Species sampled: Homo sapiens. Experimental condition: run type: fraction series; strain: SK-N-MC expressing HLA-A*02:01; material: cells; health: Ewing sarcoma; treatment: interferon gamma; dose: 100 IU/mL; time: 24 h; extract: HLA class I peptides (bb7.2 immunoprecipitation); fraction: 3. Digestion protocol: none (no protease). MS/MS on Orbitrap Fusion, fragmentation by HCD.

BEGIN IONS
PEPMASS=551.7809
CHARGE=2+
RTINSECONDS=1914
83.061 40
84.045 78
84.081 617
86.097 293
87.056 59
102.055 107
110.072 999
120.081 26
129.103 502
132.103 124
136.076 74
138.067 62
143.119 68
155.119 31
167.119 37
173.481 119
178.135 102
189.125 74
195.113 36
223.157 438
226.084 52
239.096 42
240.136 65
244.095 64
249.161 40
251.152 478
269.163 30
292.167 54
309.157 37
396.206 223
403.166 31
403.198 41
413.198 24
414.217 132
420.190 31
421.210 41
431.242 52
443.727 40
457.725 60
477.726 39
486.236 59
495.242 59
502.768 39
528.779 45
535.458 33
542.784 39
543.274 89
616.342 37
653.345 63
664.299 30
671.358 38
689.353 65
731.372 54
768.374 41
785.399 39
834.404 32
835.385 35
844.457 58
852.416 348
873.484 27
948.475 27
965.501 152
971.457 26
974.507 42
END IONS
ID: HLYKENEGL, very high, 99%
PTMs: none
Calculated monoisotopic mass: 1101.5455 Da
Share of listed intensity explained: 74%
Bonds covered: 7 of 8
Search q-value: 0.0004
From protein: KICSTOR complex protein kaptin (KPTN, Q9Y664)
Taxon: Homo sapiens
Observed mass: 1101.547 Da
Residues whose order the peaks leave open: K4-E5
Fragment matches: 84.045 Imm-E-H2O, 84.081 Imm-K-NH3, 86.097 Imm-L/I, 87.056 Imm-N, 102.055 Imm-E, 110.072 Imm-H, 132.103 y1, 136.076 Imm-Y, 189.125 y2, 223.157 a2, 226.084 int(EN-H2O), 244.095 int(EN), 251.152 b2, 292.167 int(YK), 396.206 b3-H2O, 403.198 int(YKE-H2O), 414.217 b3, 421.210 int(YKE), 457.725 b7²⁺, 477.726 b8-NH3²⁺, 486.236 b8²⁺, 542.784 p-H2O²⁺, 543.274 p-NH3²⁺, 653.345 b5-H2O, 671.358 b5, 689.353 y6, 768.374 b6-NH3, 785.399 b6, 834.404 y7-H2O, 835.385 y7-NH3, 852.416 y7, 948.475 y8-NH3, 965.501 y8, 971.457 b8